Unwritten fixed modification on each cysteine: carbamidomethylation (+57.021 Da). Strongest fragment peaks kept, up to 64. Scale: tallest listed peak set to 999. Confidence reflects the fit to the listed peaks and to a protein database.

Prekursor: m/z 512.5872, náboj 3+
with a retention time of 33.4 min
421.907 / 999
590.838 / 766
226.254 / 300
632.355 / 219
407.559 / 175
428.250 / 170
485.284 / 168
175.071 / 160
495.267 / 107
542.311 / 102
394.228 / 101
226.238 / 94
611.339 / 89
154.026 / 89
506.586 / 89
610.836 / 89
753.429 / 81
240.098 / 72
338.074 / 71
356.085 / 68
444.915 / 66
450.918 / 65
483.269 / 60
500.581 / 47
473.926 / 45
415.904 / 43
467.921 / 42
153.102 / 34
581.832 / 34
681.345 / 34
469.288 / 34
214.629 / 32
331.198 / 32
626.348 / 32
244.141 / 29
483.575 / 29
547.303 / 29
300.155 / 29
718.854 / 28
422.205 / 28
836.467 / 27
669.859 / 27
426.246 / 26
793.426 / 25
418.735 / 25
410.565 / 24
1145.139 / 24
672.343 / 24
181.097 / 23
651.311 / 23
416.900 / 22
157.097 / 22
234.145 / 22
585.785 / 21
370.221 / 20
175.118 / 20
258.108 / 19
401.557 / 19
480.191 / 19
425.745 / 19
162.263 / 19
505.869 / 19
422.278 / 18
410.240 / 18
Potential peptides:
* SST(+79.97)PTSRPTLPPSK	99%
PTMs: phosphorylation on T3; Formula: C62H107N18O25P; Calculated monoisotopic mass: 1534.7392 Da; Precursor error: +0.3 ppm; Matched intensity: 38%; Bonds covered: 8 of 13; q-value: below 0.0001; Neutral mass: 1534.740 Da; Order not shown by the fragments: T5-R7, P8-L10, S13-K14
Fragment ions: y2 = 234.15, y3 = 331.20, y4 = 428.25, y4^2 = 214.63, y7^2 = 370.22, y10^2 = 542.31, y11^2 = 590.84, y11^3 = 394.23, y12^2 = 681.35, y13^3 = 483.58, b2 = 175.07, b3 = 356.09, y3-H2O^2 = 157.10, y4-H2O = 410.24, y11-H2O^2 = 581.83, y12-H3PO4^2 = 632.36, y12-H2O^2 = 672.34, b3-H3PO4 = 258.11, b3-H2O = 338.07, parent-H2O^3 = 506.59

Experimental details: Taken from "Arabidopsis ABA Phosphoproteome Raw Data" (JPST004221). Source organism: Arabidopsis thaliana. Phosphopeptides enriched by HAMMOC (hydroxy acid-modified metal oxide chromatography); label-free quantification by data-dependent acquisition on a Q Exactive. Recorded for this sample: strain: Col-0; genotype: wild type; material: shoot; treatment: abscisic acid (ABA); dose: 50 µM; time: 90 min; extract: phosphopeptide enrichment (HAMMOC). Proteins were cut into peptides with trypsin. Data were collected with HCD fragmentation on Q Exactive.